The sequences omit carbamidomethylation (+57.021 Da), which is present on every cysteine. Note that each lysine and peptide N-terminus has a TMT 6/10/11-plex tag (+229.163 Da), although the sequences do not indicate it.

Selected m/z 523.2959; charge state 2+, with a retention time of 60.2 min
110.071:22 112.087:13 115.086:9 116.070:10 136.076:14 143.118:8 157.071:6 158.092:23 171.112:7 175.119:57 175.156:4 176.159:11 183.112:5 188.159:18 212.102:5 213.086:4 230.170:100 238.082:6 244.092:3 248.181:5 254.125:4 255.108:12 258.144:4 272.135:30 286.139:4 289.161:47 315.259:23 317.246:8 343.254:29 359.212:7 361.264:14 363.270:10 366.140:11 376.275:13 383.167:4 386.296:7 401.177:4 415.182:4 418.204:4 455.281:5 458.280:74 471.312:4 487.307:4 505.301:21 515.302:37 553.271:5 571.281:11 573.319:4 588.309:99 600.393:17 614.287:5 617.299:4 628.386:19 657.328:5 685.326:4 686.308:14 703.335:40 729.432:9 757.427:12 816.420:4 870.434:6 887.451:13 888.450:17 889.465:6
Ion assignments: 175.12 (y1); 289.16 (y2); 418.20 (y3); 588.31 (y5); 703.34 (y6); 343.25 (b1); 458.28 (b2); 515.30 (b3); 628.39 (b4); 757.43 (b5); 158.09 (y1-NH3); 272.14 (y2-NH3); 401.18 (y3-NH3); 571.28 (y5-NH3); 685.33 (y6-H2O); 686.31 (y6-NH3); 315.26 (a1); 487.31 (a3); 600.39 (a4); 729.43 (a5); 143.12 (int(GL-CO)); 171.11 (int(GL)); 244.09 (int(EN)); 286.14 (int(N[Deamidated]GL)); 415.18 (int(N[Deamidated]GLE)); 112.09 (imm(R-NH3)); 230.17 (cleaved tag)
What it could be:
1) LN[Deamidated]GLENR - very high, 99%
Chemical formula: C41[13C]4H77N12[15N]O15
Mass error: +0.6 ppm
Share of listed intensity explained: 69%
From protein: Filamin-B (FLNB, O75369)
Position in protein: 949-955
Protein's organism: Homo sapiens
Observed mass: 1044.577 Da
Residues the ladder does not order: none

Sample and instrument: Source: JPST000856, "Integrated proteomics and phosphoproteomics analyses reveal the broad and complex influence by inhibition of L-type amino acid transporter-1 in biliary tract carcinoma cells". The sample originates from Homo sapiens. Sample details: strain: KKU-213; material: biliary tract cancer cells; extract: whole proteome. The proteins underwent trypsin digestion. Data were collected on Q Exactive.